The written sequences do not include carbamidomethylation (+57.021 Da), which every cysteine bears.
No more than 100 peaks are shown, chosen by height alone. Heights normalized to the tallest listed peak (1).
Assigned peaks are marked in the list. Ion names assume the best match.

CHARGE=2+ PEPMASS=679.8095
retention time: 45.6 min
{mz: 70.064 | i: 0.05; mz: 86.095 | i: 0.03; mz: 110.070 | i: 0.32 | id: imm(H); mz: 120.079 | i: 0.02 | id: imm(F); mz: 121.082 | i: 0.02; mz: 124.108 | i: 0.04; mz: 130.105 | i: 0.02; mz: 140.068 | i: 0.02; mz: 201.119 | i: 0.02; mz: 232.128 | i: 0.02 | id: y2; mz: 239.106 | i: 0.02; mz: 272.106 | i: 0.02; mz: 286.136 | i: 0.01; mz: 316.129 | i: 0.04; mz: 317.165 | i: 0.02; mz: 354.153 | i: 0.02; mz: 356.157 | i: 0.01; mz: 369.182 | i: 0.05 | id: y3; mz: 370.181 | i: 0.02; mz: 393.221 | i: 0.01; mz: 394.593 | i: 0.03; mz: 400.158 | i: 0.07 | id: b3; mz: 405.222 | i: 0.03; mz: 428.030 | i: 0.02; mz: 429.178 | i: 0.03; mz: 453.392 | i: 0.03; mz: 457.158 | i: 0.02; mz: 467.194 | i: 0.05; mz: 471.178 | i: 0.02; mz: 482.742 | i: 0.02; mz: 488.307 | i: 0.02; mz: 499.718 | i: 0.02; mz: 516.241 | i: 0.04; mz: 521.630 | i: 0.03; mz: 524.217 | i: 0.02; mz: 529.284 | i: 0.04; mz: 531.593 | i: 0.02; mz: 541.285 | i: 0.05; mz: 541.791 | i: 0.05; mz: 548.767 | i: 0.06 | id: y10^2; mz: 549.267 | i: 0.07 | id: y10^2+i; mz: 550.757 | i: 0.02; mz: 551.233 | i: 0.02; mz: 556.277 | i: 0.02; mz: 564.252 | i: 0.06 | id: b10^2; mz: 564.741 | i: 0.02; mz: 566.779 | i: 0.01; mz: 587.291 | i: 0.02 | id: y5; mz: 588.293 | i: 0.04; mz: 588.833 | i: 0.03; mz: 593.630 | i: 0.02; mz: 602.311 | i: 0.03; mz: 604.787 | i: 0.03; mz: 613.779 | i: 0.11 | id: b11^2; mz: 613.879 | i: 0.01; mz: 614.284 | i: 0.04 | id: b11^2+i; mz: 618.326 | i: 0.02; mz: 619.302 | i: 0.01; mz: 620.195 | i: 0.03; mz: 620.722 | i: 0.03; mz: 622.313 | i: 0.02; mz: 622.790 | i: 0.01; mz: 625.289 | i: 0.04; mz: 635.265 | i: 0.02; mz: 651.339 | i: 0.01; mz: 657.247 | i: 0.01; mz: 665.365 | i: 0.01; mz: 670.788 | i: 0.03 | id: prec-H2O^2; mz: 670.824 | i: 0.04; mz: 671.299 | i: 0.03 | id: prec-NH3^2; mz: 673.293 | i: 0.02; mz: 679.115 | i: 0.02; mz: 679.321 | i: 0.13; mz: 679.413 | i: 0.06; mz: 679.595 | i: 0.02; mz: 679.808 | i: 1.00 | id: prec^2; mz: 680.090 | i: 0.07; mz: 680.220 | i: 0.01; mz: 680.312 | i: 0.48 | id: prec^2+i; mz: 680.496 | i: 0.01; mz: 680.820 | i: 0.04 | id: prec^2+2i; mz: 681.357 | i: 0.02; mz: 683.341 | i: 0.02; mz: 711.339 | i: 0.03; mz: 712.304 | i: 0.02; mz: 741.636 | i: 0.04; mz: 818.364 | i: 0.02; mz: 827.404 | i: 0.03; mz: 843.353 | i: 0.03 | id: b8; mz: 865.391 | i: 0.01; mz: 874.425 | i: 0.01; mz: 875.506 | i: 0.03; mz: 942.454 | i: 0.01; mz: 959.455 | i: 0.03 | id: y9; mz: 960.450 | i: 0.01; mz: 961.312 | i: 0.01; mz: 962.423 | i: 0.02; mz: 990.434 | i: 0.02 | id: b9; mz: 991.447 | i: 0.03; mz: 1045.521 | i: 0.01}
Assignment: DFHGSVEAFHVN (confidence 99%)
PTMs: none
Chemical formula: C61H83N17O19
Error: -0.5 ppm
Intensity explained: 55%
Cleavages seen: 7 of 11
Termini: one end was not made by the enzyme

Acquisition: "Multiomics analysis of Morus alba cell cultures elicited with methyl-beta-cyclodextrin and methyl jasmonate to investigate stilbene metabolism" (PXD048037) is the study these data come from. Species sampled: Morus alba. Experimental condition: material: suspension culture cells; extract: total protein, phenol extraction, tryptic digest. The peptides come from proteins digested with trypsin. The instrument in this experiment was 6550 iFunnel Q-TOF LC/MS; ions were fragmented by CID.